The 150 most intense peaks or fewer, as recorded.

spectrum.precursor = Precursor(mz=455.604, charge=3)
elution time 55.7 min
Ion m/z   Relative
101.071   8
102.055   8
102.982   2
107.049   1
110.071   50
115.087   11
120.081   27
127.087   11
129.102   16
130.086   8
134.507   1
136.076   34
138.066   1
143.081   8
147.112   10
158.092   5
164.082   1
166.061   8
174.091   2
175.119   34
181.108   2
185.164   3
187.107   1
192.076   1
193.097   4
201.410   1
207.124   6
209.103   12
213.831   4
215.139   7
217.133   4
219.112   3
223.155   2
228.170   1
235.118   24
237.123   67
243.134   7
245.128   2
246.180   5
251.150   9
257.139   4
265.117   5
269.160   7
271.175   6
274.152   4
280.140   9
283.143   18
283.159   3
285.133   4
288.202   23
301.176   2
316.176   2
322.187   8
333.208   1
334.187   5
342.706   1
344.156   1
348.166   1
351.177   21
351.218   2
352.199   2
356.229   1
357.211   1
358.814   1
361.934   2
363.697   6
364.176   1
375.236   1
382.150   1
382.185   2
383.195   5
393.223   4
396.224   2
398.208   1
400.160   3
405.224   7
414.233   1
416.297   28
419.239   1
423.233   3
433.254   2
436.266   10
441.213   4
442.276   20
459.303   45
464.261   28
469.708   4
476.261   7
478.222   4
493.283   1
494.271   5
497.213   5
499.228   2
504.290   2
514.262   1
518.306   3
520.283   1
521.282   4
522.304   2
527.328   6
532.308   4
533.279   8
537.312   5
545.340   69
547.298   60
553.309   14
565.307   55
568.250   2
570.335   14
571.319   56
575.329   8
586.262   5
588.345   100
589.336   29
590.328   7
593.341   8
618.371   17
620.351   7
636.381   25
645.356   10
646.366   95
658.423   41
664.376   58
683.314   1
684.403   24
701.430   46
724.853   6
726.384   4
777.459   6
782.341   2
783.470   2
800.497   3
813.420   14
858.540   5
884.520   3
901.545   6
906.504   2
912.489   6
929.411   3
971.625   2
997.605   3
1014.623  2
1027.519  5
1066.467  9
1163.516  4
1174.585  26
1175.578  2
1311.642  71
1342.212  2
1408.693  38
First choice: AAAHLTVIEK[+43.0058]LR
Assignment confidence: highly likely, 90%
Next best: none found
Modifications: carbamylation on K10 | Backbone bonds with an ion: 9 of 11 | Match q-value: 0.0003 | Taxon: Mus musculus | Neutral mass: 1363.790 Da
Explained peaks: 102.055 imm E | 110.071 imm H | 115.087 a(2) | 143.081 b(2) | 158.092 y(1)-NH3 | 175.119 y(1) | 181.108 internal-AH-CO | 209.103 internal-AH | 215.139 internal-LT | 223.155 internal-HL-CO | 243.134 internal-IE | 251.150 internal-HL | 271.175 y(2)-NH3 | 274.152 b(6)-H2O^2 | 280.140 internal-AAH | 283.159 b(6)^2 | 288.202 y(2) | 322.187 internal-AHL | 334.187 internal-HLT-H2O | 342.706 y(5)-NH3^2 | 351.177 b(4) | 351.218 y(5)^2 | 352.199 internal-HLT | 393.223 internal-AAHL | 396.224 internal-IEK[+43.0058]-H2O | 414.233 internal-IEK[+43.0058] | 423.233 internal-AHLT | 436.266 a(5) | 442.276 y(3)-NH3 | 459.303 y(3) | 464.261 b(5) | 537.312 a(6) | 547.298 b(6)-H2O | 565.307 b(6) | 570.335 y(4)-H2O | 571.319 y(4)-NH3 | 588.345 y(4) | 636.381 a(7) | 646.366 b(7)-H2O | 664.376 b(7) | 684.403 y(5)-NH3 | 701.430 y(5) | 777.459 b(8) | 783.470 y(6)-NH3 | 800.497 y(6) | 884.520 y(7)-NH3 | 901.545 y(7) | 906.504 b(9) | 997.605 y(8)-NH3 | 1014.623 y(8)

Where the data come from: Organism(s): Mus musculus. Conditions of this sample: genotype: PABPN1 knockdown (shRNA); extract: acetyl-lysine peptide enrichment. Digestion of the proteins employed trypsin. Instrument: Q Exactive.